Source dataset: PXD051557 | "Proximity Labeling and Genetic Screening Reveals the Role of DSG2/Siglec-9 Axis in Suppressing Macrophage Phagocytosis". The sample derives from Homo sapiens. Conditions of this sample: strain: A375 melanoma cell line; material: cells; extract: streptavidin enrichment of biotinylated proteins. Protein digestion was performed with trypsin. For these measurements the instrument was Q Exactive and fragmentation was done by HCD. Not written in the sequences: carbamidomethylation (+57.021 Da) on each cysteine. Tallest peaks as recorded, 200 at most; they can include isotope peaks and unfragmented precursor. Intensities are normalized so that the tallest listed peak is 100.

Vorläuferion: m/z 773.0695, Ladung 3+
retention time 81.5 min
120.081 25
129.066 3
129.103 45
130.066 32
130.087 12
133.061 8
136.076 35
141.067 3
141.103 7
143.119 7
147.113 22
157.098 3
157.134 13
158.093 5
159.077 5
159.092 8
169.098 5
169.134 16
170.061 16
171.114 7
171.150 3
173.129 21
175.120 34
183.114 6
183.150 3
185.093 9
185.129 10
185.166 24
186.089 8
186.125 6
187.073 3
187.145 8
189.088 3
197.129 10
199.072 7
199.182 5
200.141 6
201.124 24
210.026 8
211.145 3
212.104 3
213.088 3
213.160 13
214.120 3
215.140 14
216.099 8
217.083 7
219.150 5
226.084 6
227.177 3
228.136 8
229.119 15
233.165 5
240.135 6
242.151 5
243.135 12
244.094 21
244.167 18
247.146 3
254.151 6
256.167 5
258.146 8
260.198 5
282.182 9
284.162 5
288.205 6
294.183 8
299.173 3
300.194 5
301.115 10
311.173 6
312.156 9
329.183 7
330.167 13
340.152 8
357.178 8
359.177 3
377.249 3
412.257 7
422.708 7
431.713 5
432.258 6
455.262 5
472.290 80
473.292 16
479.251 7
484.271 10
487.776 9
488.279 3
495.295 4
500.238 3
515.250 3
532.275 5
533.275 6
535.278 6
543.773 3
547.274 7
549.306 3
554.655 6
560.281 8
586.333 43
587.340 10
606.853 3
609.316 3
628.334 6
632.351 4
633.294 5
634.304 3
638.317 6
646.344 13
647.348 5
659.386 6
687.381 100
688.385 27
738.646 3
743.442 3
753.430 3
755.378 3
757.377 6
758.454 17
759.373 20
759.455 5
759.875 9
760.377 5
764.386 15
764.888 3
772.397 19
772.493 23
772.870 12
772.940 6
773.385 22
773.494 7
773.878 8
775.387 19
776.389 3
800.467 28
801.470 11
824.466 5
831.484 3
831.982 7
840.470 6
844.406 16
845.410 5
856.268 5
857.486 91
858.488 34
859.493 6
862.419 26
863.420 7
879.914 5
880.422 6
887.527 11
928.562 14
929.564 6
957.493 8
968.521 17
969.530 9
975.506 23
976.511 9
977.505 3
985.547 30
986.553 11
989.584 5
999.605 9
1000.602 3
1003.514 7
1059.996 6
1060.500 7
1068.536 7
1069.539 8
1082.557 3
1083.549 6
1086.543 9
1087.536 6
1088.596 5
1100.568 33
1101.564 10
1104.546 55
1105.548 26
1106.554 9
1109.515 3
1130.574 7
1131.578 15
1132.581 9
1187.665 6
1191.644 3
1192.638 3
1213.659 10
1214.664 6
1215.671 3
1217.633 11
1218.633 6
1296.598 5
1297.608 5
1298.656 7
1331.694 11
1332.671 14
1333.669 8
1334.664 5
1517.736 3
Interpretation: KSETTVESLELDQGLTNPSLR 98%
Modifications: none
Theoretical neutral mass: 2316.1809 Da
Matched intensity: 58%
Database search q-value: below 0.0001
Taxon: Homo sapiens
Marked peaks: 175.120 -> y(1) +R, 288.205 -> y(2) +L, 472.290 -> y(4) +PS, 586.333 -> y(5) +N, 687.381 -> y(6) +T, 800.467 -> y(7) +L, 857.486 -> y(8) +G, 985.547 -> y(9) +Q, 1100.568 -> y(10) +D, 1213.659 -> y(11) +L, 547.274 -> b(5), 646.344 -> b(6) +V, 775.387 -> b(7) +E, 862.419 -> b(8) +S, 431.713 -> b(8)^2, 975.506 -> b(9) +L, 1104.546 -> b(10) +E, 1217.633 -> b(11) +L, 609.316 -> b(11)^2, 1332.671 -> b(12) +D, 1517.736 -> b(14) +QG, 759.373 -> b(14)^2, 158.093 -> y(1)-NH3, 455.262 -> y(4)-NH3, 228.136 -> y(4)-NH3^2, 968.521 -> y(9)-NH3, 484.271 -> y(9)-H2O^2, 1082.557 -> y(10)-H2O, 1083.549 -> y(10)-NH3, 628.334 -> b(6)-H2O, 757.377 -> b(7)-H2O, 844.406 -> b(8)-H2O, 422.708 -> b(8)-H2O^2, 957.493 -> b(9)-H2O, 479.251 -> b(9)-H2O^2, 1086.543 -> b(10)-H2O, 543.773 -> b(10)-H2O^2, 143.119 -> GL-CO internal, 157.098 -> PS-CO internal, 171.114 -> GL internal, 173.129 -> TV-CO internal, 183.114 -> TV-H2O internal, 185.093 -> PS internal, 186.089 -> QG internal, 187.145 -> LT-CO internal, 189.088 -> SE-CO internal, 197.129 -> LT-H2O internal, 199.072 -> SE-H2O internal, 201.124 -> TV internal, 212.104 -> NP internal, 215.140 -> LT internal, 216.099 -> TN internal, 217.083 -> SE internal, 229.119 -> VE internal, 243.135 -> LE internal, 244.094 -> DQ internal, 299.173 -> QGL internal, 301.115 -> DQG internal, 311.173 -> LTN-H2O internal, 312.156 -> TVE-H2O internal, 329.183 -> LTN internal, 330.167 -> TVE internal, 357.178 -> LDQ internal, 473.292 -> y(4) iso1, 587.340 -> y(5) iso1, 647.348 -> b(6) iso1, 688.385 -> y(6) iso1, 759.875 -> b(14)^2 iso1, 760.377 -> b(14)^2 iso2, 776.389 -> b(7) iso1, 801.470 -> y(7) iso1, 845.410 -> b(8)-H2O iso1, 858.488 -> y(8) iso1, 859.493 -> y(8) iso2, 863.420 -> b(8) iso1, 969.530 -> y(9)-NH3 iso1, 976.511 -> b(9) iso1, 986.553 -> y(9) iso1, 1101.564 -> y(10) iso1, 1105.548 -> b(10) iso1, 1106.554 -> b(10) iso2, 1214.664 -> y(11) iso1, 1215.671 -> y(11) iso2, 1218.633 -> b(11) iso1, 1333.669 -> b(12) iso1, 1334.664 -> b(12) iso2